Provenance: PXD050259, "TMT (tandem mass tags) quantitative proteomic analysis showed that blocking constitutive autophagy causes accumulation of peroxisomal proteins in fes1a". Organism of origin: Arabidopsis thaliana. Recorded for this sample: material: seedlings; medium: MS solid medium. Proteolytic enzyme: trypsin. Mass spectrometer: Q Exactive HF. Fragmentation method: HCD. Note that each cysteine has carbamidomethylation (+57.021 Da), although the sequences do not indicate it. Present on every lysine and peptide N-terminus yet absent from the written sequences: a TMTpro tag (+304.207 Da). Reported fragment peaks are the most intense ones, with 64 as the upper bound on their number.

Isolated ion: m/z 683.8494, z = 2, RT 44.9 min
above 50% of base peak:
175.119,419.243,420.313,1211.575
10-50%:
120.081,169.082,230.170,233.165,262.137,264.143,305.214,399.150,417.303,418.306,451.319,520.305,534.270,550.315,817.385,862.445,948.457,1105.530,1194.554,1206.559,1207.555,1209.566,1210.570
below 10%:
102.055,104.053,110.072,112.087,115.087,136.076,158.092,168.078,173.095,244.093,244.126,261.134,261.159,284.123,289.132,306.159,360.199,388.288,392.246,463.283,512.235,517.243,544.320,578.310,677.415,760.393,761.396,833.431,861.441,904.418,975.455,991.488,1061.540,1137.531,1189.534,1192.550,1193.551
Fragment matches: y1 175.119; y2 306.159; y3 419.243; y4 534.270; y7 817.385; y8 904.418; y9 975.455; b1 392.246; b2 463.283; b3 550.315; b6 833.431; b7 948.457; b8 1061.540; y1-NH3 158.092; y2-NH3 289.132; y4-NH3 517.243; internal PAD 284.123; internal PADD 399.150; internal PADDL 512.235; imm(M) 104.053; imm(R-NH3) 112.087; whole tag 305.214
Match: SASPADDLMR
Chance of being right: 0.99
Other possibilities: -
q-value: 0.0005 | Precursor neutral mass: 1365.684 Da | Stretches of unproven order: P4-D6